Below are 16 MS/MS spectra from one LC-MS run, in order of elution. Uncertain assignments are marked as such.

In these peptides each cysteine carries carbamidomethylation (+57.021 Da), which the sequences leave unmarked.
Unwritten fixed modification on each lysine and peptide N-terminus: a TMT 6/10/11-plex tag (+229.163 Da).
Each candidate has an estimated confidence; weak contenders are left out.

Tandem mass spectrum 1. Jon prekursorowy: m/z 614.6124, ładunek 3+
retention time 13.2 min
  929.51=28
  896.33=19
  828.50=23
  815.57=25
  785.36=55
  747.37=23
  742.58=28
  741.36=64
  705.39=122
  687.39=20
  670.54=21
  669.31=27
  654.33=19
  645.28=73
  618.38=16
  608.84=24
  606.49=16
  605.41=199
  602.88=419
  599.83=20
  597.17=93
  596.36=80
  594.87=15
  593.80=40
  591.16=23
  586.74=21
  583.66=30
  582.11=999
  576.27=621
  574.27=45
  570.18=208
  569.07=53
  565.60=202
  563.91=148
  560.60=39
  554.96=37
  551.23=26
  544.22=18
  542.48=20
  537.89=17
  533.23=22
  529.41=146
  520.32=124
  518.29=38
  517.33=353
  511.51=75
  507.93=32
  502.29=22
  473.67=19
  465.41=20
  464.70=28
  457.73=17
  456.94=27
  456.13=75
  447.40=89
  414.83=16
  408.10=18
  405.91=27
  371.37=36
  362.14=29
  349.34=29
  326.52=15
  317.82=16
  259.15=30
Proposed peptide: HDTSAST(+79.97)QSTPASSR [50%]; or HDTSASTQS(+79.97)TPASSR [35%]; or HDTSASTQST(+79.97)PASSR [10%]; or HDTSAS(+79.97)TQSTPASSR [5%]
The site of the modification is ambiguous.
Protein match: Spectrin beta chain, non-erythrocytic 1 (Sptbn1, Q62261); Taxon: Mus musculus
Interpreted peaks (first sequence): 582.11 = precursor-H3PO4³⁺; 517.33 = y5; 563.91 = b9-H3PO4²⁺; 520.32 = b8-H3PO4²⁺; 705.39 = y7; 741.36 = b5; 785.36 = b14-H3PO4²⁺; 518.29 = y5 13C; 507.93 = y9²⁺; 349.34 = y3; 551.23 = y10²⁺; 747.37 = b12²⁺; 828.50 = b6; 502.29 = y10-H3PO4²⁺; 586.74 = y11²⁺

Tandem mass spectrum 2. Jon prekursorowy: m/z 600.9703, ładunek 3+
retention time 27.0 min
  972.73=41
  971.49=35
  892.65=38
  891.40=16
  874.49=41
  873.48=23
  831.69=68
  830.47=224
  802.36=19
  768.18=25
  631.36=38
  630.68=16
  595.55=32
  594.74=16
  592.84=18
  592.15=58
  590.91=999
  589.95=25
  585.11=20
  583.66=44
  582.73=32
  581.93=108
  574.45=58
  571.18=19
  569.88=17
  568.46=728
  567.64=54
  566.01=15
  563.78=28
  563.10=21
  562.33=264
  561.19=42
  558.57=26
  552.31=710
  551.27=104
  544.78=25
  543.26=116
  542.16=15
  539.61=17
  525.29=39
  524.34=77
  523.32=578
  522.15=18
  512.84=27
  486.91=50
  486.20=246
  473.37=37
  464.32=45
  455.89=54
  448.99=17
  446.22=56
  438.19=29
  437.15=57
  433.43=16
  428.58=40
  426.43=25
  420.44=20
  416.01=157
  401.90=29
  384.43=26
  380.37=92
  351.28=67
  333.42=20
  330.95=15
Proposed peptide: RGSSAAAPPSS(+79.97)PPPGR [95%]
PTMs: phosphorylation on S11; Monoisotopic mass: 1799.8883 Da; Matched intensity: 54%; Cleavages seen: 4 of 15; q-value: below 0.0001; Protein match: Serine/threonine-protein kinase 32C (Stk32c, Q8QZV4); Taxon: Mus musculus; Order not shown by the fragments: R1-A6, P9-S11, P12-R16
Interpreted peaks: 590.91 = b11-H3PO4²⁺; 568.46 = precursor-H3PO4³⁺; 523.32 = y5; 486.20 = y9²⁺; 830.47 = b7; 416.01 = b7²⁺; 380.37 = b6²⁺; 524.34 = y5 13C; 464.32 = b8²⁺; 874.49 = y8; 971.49 = y9; 873.48 = y9-H3PO4

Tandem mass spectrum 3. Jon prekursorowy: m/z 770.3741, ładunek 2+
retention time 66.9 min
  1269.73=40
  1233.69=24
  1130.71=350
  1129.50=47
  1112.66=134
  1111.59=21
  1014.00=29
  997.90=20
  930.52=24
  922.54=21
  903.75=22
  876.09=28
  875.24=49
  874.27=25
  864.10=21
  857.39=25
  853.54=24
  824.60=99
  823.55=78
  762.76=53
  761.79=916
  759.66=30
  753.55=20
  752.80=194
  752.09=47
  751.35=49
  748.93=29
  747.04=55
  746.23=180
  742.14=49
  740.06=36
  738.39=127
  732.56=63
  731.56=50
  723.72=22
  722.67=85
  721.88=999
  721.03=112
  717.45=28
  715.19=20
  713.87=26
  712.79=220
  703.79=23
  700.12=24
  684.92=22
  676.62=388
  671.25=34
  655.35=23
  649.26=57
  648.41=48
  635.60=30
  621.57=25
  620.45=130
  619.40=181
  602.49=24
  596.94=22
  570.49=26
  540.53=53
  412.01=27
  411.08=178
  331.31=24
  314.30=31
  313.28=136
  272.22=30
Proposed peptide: T(+79.97)PGTPGTPSYPR [90%]
PTMs: phosphorylation on T1; Monoisotopic mass: 1538.7333 Da; Matched intensity: 48%; Cleavages seen: 3 of 11; Protein match: Microtubule-associated protein 2 (Map2, P20357); Taxon: Mus musculus; Order not shown by the fragments: P2-T7, P8-Y10, P11-R12
Interpreted peaks: 721.88 = precursor-H3PO4²⁺; 761.79 = precursor-H2O²⁺; 619.40 = y5; 746.23 = b5-NH3; 411.08 = b1; 1112.66 = y11-NH3; 823.55 = b7-H3PO4; 747.04 = b5-NH3 13C; 648.41 = b4-H2O; 1129.50 = y11; 272.22 = y2; 412.01 = b1 13C; 857.39 = y8-NH3; 1111.59 = y11-H2O

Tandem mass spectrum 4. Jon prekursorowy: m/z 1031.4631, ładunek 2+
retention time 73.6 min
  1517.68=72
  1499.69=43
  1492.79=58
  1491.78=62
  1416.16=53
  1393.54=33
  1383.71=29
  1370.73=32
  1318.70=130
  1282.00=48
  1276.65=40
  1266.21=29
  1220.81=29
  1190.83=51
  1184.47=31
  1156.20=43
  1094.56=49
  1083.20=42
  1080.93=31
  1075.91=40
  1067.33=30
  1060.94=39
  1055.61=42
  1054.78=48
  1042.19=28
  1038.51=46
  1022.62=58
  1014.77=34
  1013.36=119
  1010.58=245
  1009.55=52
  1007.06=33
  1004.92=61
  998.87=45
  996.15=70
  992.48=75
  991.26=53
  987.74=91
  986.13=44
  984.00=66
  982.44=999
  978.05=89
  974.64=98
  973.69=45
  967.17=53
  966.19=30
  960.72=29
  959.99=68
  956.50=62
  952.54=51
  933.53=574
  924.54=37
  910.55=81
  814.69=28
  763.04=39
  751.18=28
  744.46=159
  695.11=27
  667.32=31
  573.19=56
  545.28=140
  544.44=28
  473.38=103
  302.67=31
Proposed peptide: AEDGAAPS(+79.97)PSSET(+79.97)PK [80%]; or AEDGAAPS(+79.97)PSS(+79.97)ETPK [15%]
The site of the modification is ambiguous.
Protein match: Myristoylated alanine-rich C-kinase substrate (Marcks, P26645); Taxon: Mus musculus
Interpreted peaks (first sequence): 982.44 = precursor-H3PO4²⁺; 744.46 = b6; 545.28 = b3; 1318.70 = y9; 473.38 = y2; 910.55 = b8-H3PO4; 1517.68 = y12; 1491.78 = b13-H3PO4; 956.50 = y7-H3PO4; 1022.62 = precursor-H2O²⁺; 1492.79 = b13-H3PO4 13C; 1094.56 = b10-H3PO4; 1499.69 = y12-H2O

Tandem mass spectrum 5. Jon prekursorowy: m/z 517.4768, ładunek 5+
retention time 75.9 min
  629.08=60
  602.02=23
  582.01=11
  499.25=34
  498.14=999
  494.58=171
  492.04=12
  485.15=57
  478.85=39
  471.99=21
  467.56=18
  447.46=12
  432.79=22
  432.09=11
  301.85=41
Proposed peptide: RLPSS(+79.97)PASPS(+79.97)PKGTPEK [10%]; or RLPSSPAS(+79.97)PS(+79.97)PKGTPEK [10%]; or RLPSS(+79.97)PAS(+79.97)PSPKGTPEK [10%]; or RLPSS(+79.97)PASPSPKGT(+79.97)PEK [5%]
The site of the modification is ambiguous.
Interpreted peaks (first sequence): 498.14 = precursor-H3PO4⁵⁺; 301.85 = y3²⁺

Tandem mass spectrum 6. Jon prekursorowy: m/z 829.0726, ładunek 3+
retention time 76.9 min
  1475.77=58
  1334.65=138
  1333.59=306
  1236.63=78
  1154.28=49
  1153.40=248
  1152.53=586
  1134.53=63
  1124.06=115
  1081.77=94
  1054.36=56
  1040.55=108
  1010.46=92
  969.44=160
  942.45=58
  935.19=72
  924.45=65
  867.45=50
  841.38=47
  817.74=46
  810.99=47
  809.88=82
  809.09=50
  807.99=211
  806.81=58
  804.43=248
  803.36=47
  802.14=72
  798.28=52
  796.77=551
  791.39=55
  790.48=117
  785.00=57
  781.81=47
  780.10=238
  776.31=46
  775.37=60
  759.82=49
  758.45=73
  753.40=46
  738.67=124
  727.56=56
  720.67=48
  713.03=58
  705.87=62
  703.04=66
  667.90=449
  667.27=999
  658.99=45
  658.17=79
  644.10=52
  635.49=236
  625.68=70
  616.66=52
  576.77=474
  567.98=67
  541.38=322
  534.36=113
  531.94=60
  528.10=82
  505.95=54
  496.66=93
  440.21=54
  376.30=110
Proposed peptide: RQSES(+79.97)IAAPPVASEDM(+15.99)DK [50%]; or RQS(+79.97)ESIAAPPVASEDM(+15.99)DK [45%]
The site of the modification is ambiguous.
Protein match: DmX-like protein 2 (Dmxl2, Q8BPN8); Taxon: Mus musculus
Interpreted peaks (first sequence): 667.27 = y10²⁺; 1152.53 = b8; 796.77 = precursor-H3PO4³⁺; 576.77 = b8²⁺ or b9-H3PO4²⁺; 541.38 = b7²⁺; 1333.59 = y10; 1153.40 = b8 13C; 969.44 = y6; 1334.65 = y10 13C; 738.67 = y12²⁺; 376.30 = y1; 1040.55 = y7; 1010.46 = b6; 528.10 = b8-H3PO4²⁺; 1236.63 = y9; 703.04 = y11²⁺; 924.45 = b15²⁺; 1134.53 = b8-H2O; 1475.77 = y12

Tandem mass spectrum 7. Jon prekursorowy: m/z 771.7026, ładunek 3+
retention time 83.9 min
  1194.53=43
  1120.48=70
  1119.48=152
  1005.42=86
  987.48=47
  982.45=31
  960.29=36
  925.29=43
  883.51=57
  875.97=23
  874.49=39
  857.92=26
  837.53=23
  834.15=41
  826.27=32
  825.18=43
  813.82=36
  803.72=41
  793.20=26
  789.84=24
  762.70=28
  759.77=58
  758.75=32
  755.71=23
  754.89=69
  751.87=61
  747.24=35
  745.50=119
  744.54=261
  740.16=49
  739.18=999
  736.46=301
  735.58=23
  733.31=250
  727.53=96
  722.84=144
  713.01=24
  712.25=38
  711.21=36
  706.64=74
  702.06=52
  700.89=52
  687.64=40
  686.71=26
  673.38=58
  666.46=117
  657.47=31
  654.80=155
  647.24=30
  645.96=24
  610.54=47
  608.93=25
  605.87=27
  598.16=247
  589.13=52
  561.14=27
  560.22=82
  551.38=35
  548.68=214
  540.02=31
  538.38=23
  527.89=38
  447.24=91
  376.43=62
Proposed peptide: SHSS(+79.97)PSLNPDAS(+79.97)PVTAK [65%]; or SHS(+79.97)SPSLNPDAS(+79.97)PVTAK [20%]; or S(+79.97)HSSPSLNPDAS(+79.97)PVTAK [10%]
The site of the modification is ambiguous.
Protein match: PH and SEC7 domain-containing protein 3 (Psd3, Q2PFD7); Taxon: Mus musculus
Interpreted peaks (first sequence): 739.18 = precursor-H3PO4³⁺; 736.46 = b12-H3PO4²⁺; 744.54 = y5; 598.16 = y9²⁺; 654.80 = y10²⁺; 1119.48 = b8; 745.50 = y5 13C; 666.46 = b10²⁺ or y16³⁺; 727.53 = y5-NH3; 447.24 = y2; 1005.42 = b7; 560.22 = b8²⁺ or b9-H3PO4²⁺; 1120.48 = b8 13C; 376.43 = y1; 883.51 = b14²⁺; 987.48 = b7-H2O; 1194.53 = y9; 982.45 = y7; 605.87 = y10-H3PO4²⁺; 608.93 = b9²⁺

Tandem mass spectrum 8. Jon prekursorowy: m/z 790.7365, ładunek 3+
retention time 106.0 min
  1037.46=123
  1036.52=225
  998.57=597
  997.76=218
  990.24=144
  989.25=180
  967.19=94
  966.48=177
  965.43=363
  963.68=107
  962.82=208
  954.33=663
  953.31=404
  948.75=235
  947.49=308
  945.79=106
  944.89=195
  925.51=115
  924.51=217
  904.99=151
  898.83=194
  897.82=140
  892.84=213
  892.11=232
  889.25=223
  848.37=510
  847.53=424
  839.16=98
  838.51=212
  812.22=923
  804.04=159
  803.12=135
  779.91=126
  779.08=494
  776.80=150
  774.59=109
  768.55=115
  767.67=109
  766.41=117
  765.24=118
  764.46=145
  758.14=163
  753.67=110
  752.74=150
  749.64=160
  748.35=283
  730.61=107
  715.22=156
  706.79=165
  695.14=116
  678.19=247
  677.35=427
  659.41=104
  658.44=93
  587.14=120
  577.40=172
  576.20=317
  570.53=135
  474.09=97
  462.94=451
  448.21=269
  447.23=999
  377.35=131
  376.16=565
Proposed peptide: TGS(+79.97)PLTVATGNDQAATEAK [95%]
PTMs: phosphorylation on S3; Monoisotopic mass: 2369.1881 Da; Matched intensity: 47%; Cleavages seen: 9 of 18; Protein match: SH3-containing GRB2-like protein 3-interacting protein 1 (Sgip1, Q8VD37); Taxon: Mus musculus; Order not shown by the fragments: T1-T6, T9-D12, Q13-A14
Interpreted peaks: 447.23 = y2; 812.22 = b14²⁺; 376.16 = y1; 848.37 = b6-H2O; 677.35 = y4; 847.53 = b15²⁺; 953.31 = b17-H2O²⁺; 965.43 = b7; 576.20 = y3; 947.49 = y7; 748.35 = y5; 448.21 = y2 13C; 678.19 = y4 13C; 1036.52 = b8; 966.48 = b7 13C; 758.14 = precursor-H3PO4³⁺; 752.74 = y13²⁺; 897.82 = b16²⁺; 377.35 = y1 13C; 1037.46 = b8 13C

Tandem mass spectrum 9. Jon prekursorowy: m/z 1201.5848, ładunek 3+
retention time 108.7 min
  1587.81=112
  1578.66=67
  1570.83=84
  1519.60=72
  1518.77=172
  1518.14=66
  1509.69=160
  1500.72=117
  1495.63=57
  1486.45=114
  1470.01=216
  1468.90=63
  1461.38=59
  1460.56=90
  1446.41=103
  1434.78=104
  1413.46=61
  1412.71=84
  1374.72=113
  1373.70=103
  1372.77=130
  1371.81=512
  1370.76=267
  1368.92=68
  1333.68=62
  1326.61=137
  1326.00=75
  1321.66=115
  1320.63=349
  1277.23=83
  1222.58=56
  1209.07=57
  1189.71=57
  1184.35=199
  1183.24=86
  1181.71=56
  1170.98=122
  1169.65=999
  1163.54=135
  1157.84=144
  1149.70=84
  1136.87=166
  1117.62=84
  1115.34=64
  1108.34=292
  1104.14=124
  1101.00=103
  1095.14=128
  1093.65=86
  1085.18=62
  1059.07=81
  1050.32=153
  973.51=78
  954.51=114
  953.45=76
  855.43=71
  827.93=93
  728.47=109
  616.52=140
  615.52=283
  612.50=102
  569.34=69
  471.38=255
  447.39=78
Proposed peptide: SAT(+79.97)PATDGRAT(+79.97)PATEESTVPATQSSALPAAK [25%]; or SAT(+79.97)PATDGRATPATEES(+79.97)TVPATQSSALPAAK [15%]; or SAT(+79.97)PATDGRATPATEEST(+79.97)VPATQSSALPAAK [5%]; or SAT(+79.97)PATDGRATPAT(+79.97)EESTVPATQSSALPAAK [5%]
The site of the modification is ambiguous.
Interpreted peaks (first sequence): 1320.63 = b11-H3PO4; 1108.34 = b19-H2O²⁺; 615.52 = y4; 1370.76 = y12; 471.38 = b3-H3PO4; 1470.01 = y13; 616.52 = y4 13C; 1321.66 = b11-H3PO4 13C; 728.47 = y5; 1570.83 = y14; 1149.70 = b9-NH3; 447.39 = y2; 953.45 = b7; 1326.00 = y24²⁺; 855.43 = b7-H3PO4; 569.34 = b3; 1578.66 = b29²⁺; 1518.14 = y28²⁺; 1468.90 = y28-H3PO4²⁺

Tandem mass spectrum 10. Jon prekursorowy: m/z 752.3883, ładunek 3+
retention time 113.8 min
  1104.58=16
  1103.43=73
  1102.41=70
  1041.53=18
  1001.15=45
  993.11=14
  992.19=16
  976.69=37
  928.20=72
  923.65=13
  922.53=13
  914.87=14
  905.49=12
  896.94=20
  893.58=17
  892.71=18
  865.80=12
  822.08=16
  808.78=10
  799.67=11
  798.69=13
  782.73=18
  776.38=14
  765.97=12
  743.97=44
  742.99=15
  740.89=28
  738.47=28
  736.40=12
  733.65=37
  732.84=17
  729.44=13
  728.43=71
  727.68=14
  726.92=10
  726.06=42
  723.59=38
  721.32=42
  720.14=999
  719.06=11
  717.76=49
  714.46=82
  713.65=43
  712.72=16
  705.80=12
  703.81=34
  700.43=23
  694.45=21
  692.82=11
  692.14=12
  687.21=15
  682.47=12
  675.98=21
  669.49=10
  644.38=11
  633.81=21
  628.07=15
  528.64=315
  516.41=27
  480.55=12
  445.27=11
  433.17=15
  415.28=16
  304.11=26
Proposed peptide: GQLTKS(+79.97)PLAQMEEER [95%]
PTMs: phosphorylation on S6; Monoisotopic mass: 2254.1434 Da; Matched intensity: 51%; Cleavages seen: 2 of 14; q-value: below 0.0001; Protein match: Septin-7 (Septin7, O55131); Taxon: Mus musculus; Order not shown by the fragments: G1-S6, P7-E13, E14-R15
Interpreted peaks: 720.14 = precursor-H3PO4³⁺; 528.64 = b6-H3PO4²⁺; 1102.41 = y9; 304.11 = y2; 633.81 = b8-H3PO4²⁺

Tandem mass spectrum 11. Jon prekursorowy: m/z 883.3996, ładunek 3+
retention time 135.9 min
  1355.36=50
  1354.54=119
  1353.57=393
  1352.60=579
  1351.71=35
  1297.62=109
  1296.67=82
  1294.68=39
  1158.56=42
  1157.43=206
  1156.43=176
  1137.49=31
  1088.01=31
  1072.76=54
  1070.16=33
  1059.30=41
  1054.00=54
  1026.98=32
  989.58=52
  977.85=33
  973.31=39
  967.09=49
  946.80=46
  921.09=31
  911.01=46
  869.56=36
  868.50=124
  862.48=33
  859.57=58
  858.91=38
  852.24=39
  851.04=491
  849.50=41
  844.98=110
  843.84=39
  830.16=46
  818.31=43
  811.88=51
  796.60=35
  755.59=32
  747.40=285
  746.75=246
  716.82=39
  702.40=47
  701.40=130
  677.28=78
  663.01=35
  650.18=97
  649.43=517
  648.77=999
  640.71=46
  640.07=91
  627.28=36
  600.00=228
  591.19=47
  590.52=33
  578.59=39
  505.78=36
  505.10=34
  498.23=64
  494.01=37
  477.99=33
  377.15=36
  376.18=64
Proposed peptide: ASLS(+79.97)PM(+15.99)DEPVPDSES(+79.97)PVEK [65%]; or AS(+79.97)LSPM(+15.99)DEPVPDSES(+79.97)PVEK [30%]
The site of the modification is ambiguous.
Protein match: Microtubule-associated protein 1B (Map1b, P14873); Taxon: Mus musculus
Interpreted peaks (first sequence): 648.77 = y9²⁺; 1352.60 = b10; 851.04 = precursor-H3PO4³⁺; 1353.57 = b10 13C; 746.75 = y11²⁺; 600.00 = y9-H3PO4²⁺; 1156.43 = b8; 701.40 = y4; 868.50 = y5; 1297.62 = y10-H3PO4; 1296.67 = y9; 376.18 = y1; 702.40 = y4 13C; 869.56 = y5 13C; 627.28 = b9²⁺; 1351.71 = b11-H3PO4; 1088.01 = b18-H3PO4²⁺

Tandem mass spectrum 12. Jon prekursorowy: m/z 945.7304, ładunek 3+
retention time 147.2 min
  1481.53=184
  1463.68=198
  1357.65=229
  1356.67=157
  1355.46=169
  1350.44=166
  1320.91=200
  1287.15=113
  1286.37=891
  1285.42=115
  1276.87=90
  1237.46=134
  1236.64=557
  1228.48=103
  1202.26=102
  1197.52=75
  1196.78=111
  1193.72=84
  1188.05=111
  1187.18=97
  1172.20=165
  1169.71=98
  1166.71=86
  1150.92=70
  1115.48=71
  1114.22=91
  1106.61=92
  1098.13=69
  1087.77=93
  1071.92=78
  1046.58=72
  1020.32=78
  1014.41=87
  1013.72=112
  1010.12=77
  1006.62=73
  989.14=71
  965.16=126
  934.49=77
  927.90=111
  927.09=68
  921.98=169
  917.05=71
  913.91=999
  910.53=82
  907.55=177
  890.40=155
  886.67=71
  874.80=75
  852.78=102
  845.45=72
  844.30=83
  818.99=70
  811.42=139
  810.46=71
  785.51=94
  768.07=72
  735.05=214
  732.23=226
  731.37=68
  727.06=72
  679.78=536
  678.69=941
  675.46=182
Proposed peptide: TLS(+79.97)QS(+79.97)SESGTLPSGPPGHTMEVSC [10%]; or TLS(+79.97)QSS(+79.97)ESGTLPSGPPGHTMEVSC [10%]; or TLS(+79.97)QSSES(+79.97)GTLPSGPPGHTMEVSC [10%]; or TLSQS(+79.97)S(+79.97)ESGTLPSGPPGHTMEVSC [10%]
The site of the modification is ambiguous.
Interpreted peaks (first sequence): 678.69 = y13²⁺; 735.05 = y14²⁺; 1463.68 = b11-NH3; 921.98 = y18²⁺; 1355.46 = y13; 1350.44 = b10-NH3; 1285.42 = b22²⁺; 1196.78 = y22²⁺; 1187.18 = b21-H3PO4²⁺; 785.51 = y15²⁺; 1006.62 = b18-H3PO4²⁺; 1046.58 = b18-H2O²⁺

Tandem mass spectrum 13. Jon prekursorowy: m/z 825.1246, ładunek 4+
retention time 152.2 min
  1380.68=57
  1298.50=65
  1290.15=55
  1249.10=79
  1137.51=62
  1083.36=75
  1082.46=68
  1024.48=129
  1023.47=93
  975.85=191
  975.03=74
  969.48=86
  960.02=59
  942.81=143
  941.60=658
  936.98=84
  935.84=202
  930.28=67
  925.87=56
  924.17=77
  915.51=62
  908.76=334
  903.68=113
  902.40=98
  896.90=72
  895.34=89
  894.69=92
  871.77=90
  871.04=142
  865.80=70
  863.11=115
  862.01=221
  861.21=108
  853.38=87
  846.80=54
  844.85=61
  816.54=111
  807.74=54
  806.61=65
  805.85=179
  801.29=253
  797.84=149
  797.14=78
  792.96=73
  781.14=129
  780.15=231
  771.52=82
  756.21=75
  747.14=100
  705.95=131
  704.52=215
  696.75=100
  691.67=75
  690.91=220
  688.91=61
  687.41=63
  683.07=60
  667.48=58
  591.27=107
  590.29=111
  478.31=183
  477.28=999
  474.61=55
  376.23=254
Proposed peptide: DVM(+15.99)SDETNNEETES(+79.97)PSQEFVNITK [90%]
PTMs: oxidation on M3 and phosphorylation on S14; Monoisotopic mass: 3296.4685 Da; Matched intensity: 36%; Cleavages seen: 11 of 23; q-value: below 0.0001; Protein match: Microtubule-associated protein 1B (Map1b, P14873); Taxon: Mus musculus; Order not shown by the fragments: D1-T7, S14-V20
Interpreted peaks: 477.28 = y2; 376.23 = y1; 780.15 = y11²⁺; 690.91 = b10²⁺; 704.52 = y4; 478.31 = y2 13C; 805.85 = b12²⁺; 1024.48 = y15²⁺; 590.29 = y3; 1023.47 = b7; 895.34 = y13²⁺; 975.03 = y15-H3PO4²⁺; 687.41 = y4-NH3; 1137.51 = b8; 844.85 = y12²⁺; 1380.68 = b10

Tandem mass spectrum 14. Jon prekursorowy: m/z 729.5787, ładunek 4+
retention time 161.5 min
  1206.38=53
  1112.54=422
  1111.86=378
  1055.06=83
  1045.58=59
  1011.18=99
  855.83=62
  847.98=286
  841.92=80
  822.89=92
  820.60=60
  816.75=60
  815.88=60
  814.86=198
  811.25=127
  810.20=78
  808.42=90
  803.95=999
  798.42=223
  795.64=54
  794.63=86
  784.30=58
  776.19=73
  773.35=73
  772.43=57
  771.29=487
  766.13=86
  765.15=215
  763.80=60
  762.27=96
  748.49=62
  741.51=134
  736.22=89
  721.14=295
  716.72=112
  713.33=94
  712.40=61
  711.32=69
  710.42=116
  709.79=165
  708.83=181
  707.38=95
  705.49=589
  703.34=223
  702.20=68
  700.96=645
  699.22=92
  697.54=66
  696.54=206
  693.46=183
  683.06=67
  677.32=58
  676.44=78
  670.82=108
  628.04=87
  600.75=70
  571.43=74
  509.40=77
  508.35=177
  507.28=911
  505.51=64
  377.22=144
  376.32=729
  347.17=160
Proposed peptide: IAELEEERSQGS(+79.97)TS(+79.97)NSDWMK [20%]; or IAELEEERSQGS(+79.97)TSNS(+79.97)DWMK [10%]; or IAELEEERSQGSTS(+79.97)NS(+79.97)DWMK [10%]; or IAELEEERS(+79.97)QGS(+79.97)TSNSDWMK [10%]
The site of the modification is ambiguous.
Interpreted peaks (first sequence): 507.28 = y2; 376.32 = y1; 705.49 = precursor-H3PO4⁴⁺; 771.29 = b12-H3PO4²⁺; 1111.86 = b17²⁺; 693.46 = y3; 508.35 = y2 13C; 347.17 = y3²⁺; 377.22 = y1 13C; 1011.18 = b15²⁺; 808.42 = y4; 736.22 = b11²⁺; 676.44 = y3-NH3; 810.20 = y12-H3PO4²⁺; 505.51 = y6²⁺; 1045.58 = b16-H2O²⁺

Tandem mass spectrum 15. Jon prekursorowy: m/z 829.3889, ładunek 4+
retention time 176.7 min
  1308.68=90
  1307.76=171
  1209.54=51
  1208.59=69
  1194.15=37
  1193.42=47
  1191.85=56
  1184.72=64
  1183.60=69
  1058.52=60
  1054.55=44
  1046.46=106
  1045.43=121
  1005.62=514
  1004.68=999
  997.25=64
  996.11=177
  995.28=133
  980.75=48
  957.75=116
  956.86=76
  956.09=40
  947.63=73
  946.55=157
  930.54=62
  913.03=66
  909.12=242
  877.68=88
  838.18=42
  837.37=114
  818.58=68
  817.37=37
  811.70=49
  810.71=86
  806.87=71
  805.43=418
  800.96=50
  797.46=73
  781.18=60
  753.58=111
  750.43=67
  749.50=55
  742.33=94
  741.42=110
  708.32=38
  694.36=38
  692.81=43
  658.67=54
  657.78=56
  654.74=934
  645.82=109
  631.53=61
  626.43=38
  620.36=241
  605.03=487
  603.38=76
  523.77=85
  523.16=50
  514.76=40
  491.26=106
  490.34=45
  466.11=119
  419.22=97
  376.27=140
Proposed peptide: TEATQGLDYVPSAGTIS(+79.97)PTS(+79.97)SLEEDK [35%]; or TEATQGLDYVPSAGTIS(+79.97)PTSS(+79.97)LEEDK [30%]; or TEATQGLDYVPSAGTIS(+79.97)PT(+79.97)SSLEEDK [15%]
The site of the modification is ambiguous.
Interpreted peaks (first sequence): 1004.68 = y16²⁺; 605.03 = b9²⁺; 620.36 = y3; 1307.76 = b10; 376.27 = y1; 741.42 = y10²⁺; 491.26 = y2; 1308.68 = b10 13C; 810.71 = b14²⁺; 603.38 = y3-NH3; 1183.60 = b20²⁺; 1208.59 = b9; 930.54 = b7; 657.78 = y9²⁺; 1209.54 = b9 13C; 817.37 = b6

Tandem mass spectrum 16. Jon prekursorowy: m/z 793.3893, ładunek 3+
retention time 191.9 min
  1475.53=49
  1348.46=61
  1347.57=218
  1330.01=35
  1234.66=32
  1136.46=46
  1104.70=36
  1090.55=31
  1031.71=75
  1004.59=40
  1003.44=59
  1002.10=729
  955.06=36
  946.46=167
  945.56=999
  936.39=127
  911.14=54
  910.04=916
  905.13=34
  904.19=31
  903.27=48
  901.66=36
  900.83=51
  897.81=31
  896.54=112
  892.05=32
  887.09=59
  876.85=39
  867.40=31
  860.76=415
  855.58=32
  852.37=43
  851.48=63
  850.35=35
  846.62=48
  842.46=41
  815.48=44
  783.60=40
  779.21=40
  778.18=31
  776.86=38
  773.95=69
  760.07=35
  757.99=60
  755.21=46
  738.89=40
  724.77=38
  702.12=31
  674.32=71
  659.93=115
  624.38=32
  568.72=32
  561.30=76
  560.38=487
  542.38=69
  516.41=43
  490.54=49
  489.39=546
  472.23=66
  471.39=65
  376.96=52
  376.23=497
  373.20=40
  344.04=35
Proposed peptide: ETS(+79.97)PETS(+79.97)LIQDEVALK [40%]; or ETS(+79.97)PET(+79.97)SLIQDEVALK [40%]; or ET(+79.97)SPETS(+79.97)LIQDEVALK [5%]; or ET(+79.97)SPET(+79.97)SLIQDEVALK [5%]
The site of the modification is ambiguous.
Protein match: Microtubule-associated protein 2 (Map2, P20357); Taxon: Mus musculus
Interpreted peaks (first sequence): 945.56 = b14²⁺; 910.04 = b13²⁺; 1002.10 = b15²⁺; 489.39 = y2; 376.23 = y1; 560.38 = y3; 860.76 = b12²⁺ or b13-H3PO4²⁺; 1347.57 = b9; 936.39 = b6-H2O or b14-H2O²⁺; 896.54 = b14-H3PO4²⁺; 561.30 = y3 13C; 1031.71 = y7; 674.32 = b9²⁺; 542.38 = y3-H2O; 471.39 = y2-H2O; 1348.46 = b9 13C; 490.54 = y2 13C; 1136.46 = b8-H3PO4; 516.41 = y7²⁺

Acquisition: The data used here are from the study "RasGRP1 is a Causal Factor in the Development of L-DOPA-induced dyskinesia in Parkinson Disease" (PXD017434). The sample analysed here came from Mus musculus. The study asks how striatal RasGRP1 contributes to L-DOPA-induced dyskinesia in a 6-hydroxydopamine lesioned mouse model of Parkinson disease. Striatum from wild type and RasGRP1 knockout mice treated with L-DOPA was analysed by TMT-labelled phosphoproteomics, with both genotypes multiplexed in each plex. Sample details: material: striatum; treatment: L-DOPA; extract: phosphopeptide enrichment (Fe-NTA). Cleaved with trypsin. Measured on Orbitrap Fusion (CID). Fragment masses are of low resolution, good to about 0.5 m/z.